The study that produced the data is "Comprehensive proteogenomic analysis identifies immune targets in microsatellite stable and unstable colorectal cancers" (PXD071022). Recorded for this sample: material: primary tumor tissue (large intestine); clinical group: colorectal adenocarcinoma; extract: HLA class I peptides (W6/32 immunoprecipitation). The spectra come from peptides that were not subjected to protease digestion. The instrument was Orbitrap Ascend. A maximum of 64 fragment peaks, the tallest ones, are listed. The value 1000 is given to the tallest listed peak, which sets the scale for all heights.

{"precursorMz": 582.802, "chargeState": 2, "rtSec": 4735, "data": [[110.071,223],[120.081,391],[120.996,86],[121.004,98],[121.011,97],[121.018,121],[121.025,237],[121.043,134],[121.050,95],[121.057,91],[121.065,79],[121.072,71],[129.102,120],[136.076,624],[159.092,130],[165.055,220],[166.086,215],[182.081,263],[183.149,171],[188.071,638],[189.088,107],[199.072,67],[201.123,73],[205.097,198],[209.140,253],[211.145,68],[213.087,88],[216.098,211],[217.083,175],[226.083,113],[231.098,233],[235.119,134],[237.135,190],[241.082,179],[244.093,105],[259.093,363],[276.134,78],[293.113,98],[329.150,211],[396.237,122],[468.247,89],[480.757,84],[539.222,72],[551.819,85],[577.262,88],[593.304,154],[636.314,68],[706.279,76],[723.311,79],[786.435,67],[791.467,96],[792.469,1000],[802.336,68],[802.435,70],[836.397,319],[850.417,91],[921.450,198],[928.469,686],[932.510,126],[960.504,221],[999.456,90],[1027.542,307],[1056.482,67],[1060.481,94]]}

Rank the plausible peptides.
{"HVVRYFSAW": "99%"}

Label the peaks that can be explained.
| m/z | ion |
|---|---|
| 205.097 | y1 |
| 276.134 | y2 |
| 928.469 | y7 |
| 1027.542 | y8 |
| 237.135 | b2 |
| 802.435 | b6 |
| 960.504 | b8 |
| 480.757 | b8²⁺ |
| 209.140 | a2 |
| 932.510 | a8 |
| 110.071 | immonium H |
| 120.081 | immonium F |
| 136.076 | immonium Y |
| 159.092 | immonium W |
Apparently also in the isolation window: NEADVHGIYF (2+, m/z 582.77): y1 166.086, b2 244.093, y2 329.150, y5 636.314, b7 723.311, y8 921.450, b9 999.456